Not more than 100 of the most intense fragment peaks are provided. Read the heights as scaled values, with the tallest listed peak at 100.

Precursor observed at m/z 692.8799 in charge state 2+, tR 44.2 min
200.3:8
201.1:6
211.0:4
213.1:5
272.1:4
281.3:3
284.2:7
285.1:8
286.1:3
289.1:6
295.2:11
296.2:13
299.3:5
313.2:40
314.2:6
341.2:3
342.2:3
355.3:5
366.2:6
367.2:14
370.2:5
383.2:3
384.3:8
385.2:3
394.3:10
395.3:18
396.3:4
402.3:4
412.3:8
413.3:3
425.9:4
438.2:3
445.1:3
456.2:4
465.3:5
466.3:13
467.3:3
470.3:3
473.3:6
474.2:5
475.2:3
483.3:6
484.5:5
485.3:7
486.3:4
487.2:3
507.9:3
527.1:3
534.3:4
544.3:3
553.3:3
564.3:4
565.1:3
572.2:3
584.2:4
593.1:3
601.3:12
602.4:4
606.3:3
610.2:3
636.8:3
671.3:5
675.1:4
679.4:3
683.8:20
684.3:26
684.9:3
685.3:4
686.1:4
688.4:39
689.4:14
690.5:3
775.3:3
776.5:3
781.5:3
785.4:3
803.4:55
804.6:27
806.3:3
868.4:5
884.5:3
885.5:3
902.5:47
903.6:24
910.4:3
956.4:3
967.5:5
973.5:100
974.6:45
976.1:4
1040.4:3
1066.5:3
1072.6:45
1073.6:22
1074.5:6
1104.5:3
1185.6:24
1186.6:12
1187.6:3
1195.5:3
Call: QALVAVDSGAAINR
Confidence: 99%
Mods: none; Elemental formula: C58H101N19O20; Precursor mass error: -1.3 ppm; Intensity explained: 69%; Cleavages seen: 11 of 13; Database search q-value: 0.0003; Observed mass: 1383.745 Da
Fragment annotation:
y10 973.5
y8 803.4
y9 902.5
y10 iso1 974.6
y11 1072.6
b3 313.2
y7 688.4
y8 iso1 804.6
y12 1185.6
y9 iso1 903.6
y11 iso1 1073.6
precursor-18^2 683.8
b4-17 395.3
y7 iso1 689.4
b5-17 466.3
b3-17 296.2
y12 iso1 1186.6
y6 601.3
b3-18 295.2
b4-18 394.3
b4 412.3
b5 483.3
y2 289.1
y4 473.3
b5-18 465.3
b6-18 564.3
b4-17 iso1 396.3
y3 402.3
y2-17 272.1
y6 iso1 602.4
y9-17 885.5
y5 544.3
b7-18 679.4
b5-17 iso1 467.3

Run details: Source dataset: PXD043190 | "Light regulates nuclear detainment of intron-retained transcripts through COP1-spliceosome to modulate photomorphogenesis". Sample organism: Arabidopsis thaliana. Conditions of this sample: genotype: DCS5 overexpression (YFP tag); treatment: immunoprecipitation bait DCS5 (YFP tag). Digestion protease: trypsin. MS2 spectra: HCD, acquired on Orbitrap Fusion. Low-resolution MS/MS; allow 0.5 m/z on fragment masses.